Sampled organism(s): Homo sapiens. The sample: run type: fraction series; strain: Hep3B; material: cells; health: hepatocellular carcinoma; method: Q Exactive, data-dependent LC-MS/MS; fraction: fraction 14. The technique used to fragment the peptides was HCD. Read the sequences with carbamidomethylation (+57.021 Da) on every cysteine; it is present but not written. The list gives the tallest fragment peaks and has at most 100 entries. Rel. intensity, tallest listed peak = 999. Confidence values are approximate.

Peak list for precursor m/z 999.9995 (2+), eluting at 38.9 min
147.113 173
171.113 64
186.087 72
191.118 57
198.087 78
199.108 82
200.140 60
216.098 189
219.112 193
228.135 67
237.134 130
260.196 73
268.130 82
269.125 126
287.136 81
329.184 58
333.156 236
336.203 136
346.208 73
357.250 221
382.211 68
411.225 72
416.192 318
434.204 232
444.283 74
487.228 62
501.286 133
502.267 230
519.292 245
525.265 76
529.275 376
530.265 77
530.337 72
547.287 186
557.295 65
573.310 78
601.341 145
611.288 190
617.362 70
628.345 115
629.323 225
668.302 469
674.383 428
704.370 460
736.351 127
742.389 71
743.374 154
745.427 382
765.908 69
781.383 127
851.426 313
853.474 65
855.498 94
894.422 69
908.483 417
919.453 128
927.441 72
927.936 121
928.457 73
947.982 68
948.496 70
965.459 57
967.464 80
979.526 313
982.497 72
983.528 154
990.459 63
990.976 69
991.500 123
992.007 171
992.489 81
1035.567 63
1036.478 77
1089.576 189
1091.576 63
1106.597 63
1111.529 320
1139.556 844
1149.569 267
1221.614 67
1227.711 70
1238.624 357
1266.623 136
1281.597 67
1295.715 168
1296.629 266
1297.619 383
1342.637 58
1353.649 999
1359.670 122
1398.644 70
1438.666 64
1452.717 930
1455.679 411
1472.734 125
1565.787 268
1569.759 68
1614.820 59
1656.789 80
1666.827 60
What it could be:
1. FANTLVDVCAYAGSGNVLK | high
Mods: only the fixed ones
Calculated mass: 1997.9881 Da
Precursor error: -1.8 ppm
Bonds covered: 15 of 18
Protein match: 26S proteasome non-ATPase regulatory subunit 2 (PSMD2, Q13200)
Protein's organism: Homo sapiens
Stretches of unproven order: F1-A2, G15-V17
Assigned peaks: 147.113 -> y1, 186.087 -> int. AN, 191.118 -> a2, 198.087 -> int. NT-H2O, 216.098 -> int. NT, 219.112 -> b2, 260.196 -> y2, 269.125 -> int. ANT-H2O, 287.136 -> int. ANT, 329.184 -> int. NTL, 333.156 -> b3, 416.192 -> b4-H2O, 434.204 -> b4, 519.292 -> a5, 529.275 -> b5-H2O, 530.265 -> b5-NH3, 530.337 -> y5, 547.287 -> b5, 617.362 -> y6, 628.345 -> b6-H2O, 629.323 -> b6-NH3, 674.383 -> y7, 743.374 -> b7-H2O, 745.427 -> y8, 908.483 -> y9, 979.526 -> y10, 991.500 -> precursor-NH3++, 992.007 -> precursor-NH3++ isotope, 1139.556 -> y11, 1238.624 -> y12, 1353.649 -> y13, 1452.717 -> y14, 1565.787 -> y15, 1666.827 -> y16